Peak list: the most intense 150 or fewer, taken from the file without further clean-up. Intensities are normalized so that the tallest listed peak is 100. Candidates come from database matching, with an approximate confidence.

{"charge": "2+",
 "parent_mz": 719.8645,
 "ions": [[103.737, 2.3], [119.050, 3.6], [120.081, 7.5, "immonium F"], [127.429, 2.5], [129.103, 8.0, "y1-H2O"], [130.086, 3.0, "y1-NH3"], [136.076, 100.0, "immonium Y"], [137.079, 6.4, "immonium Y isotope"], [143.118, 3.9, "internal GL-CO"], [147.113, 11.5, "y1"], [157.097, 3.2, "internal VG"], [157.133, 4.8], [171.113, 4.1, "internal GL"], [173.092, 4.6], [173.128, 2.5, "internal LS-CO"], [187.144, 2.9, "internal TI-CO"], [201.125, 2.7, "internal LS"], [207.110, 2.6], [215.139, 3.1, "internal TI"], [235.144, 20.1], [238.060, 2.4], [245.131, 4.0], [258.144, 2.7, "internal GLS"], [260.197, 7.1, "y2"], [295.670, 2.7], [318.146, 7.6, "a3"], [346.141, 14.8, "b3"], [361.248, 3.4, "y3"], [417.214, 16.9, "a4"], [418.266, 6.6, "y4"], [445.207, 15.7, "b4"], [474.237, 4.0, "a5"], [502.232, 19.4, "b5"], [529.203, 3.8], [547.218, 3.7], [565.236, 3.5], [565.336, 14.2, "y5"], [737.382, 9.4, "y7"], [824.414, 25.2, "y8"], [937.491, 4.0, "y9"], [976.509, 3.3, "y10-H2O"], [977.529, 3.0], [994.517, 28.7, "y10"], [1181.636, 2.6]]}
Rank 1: [Gln->pyro-Glu]-QAYVGLSGDFGTIK
Estimated probability: 0.99
Mods: cyclisation to pyroglutamate on the N-terminus; Molecular formula: C66H99N15O21; Calculated monoisotopic mass: 1437.7140 Da; Error: +0.3 ppm; Intensity explained: 84%; Cleavages seen: 10 of 13; Protein match: Porin (H16_A0083, Q0KFI6); Residues: 105-118

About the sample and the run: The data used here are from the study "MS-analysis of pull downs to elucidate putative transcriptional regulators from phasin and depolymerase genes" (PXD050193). The sample originates from Cupriavidus necator H16. Sample details: strain: Re2058/pCB113 (derived from H16); material: promoter pull-down eluate from crude protein extract; medium: mineral salts medium with canola oil and urea; treatment: promoter DNA pull-down. Digestion was done with trypsin. Instrument = Q Exactive HF. The peak lists were processed by MaxQuant, which moves fragments of known charge to their 1+ m/z.